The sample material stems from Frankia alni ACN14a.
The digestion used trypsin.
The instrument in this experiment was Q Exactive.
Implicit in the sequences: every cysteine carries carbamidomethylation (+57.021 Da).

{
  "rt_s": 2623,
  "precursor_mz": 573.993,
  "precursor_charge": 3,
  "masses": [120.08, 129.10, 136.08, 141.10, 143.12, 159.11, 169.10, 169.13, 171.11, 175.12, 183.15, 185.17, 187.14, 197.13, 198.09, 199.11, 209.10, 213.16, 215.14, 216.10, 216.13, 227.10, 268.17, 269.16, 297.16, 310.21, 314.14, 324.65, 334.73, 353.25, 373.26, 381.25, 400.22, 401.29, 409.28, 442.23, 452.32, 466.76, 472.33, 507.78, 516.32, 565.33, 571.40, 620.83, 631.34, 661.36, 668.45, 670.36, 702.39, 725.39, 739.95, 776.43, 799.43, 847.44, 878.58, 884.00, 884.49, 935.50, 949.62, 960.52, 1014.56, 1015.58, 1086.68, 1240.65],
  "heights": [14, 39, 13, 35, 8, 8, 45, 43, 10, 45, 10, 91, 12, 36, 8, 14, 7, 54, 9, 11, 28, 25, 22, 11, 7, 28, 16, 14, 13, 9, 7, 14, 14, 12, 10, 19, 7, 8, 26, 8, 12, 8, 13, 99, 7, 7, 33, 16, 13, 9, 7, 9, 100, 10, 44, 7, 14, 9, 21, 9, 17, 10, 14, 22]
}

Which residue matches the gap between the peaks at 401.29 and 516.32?
Difference 115.03, in line with aspartate (D) (residue mass 115.03).

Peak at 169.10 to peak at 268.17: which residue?
With a residue mass of 99.07, valine (V) matches the gap of 99.07.

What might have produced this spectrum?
{"APVLVPESKPADDLLR": "firm, 99%"}

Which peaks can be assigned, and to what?
141.10	a2
169.10	b2
175.12	y1
268.17	b3
310.21	int PVL
314.14	int PES
353.25	a4
381.25	b4
400.22	y7^2+
401.29	y3
409.28	int PVLV
442.23	int PESK
507.78	y9^2+
516.32	y4
620.83	y11^2+
631.34	y5
661.36	y12-H2O^2+
670.36	y12^2+
702.39	y6
799.43	y7
1014.56	y9
1240.65	y11

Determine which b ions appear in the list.
b2, b3 and b4.

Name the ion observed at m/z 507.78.
The ion y9^2+ gives the peak at m/z 507.78; it corresponds to the last 9 residues (SKPADDLLR), charge 2+.

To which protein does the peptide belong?
Membrane protein containing CBS domain (FRAAL2011, Q0RP73), residues 299 to 314.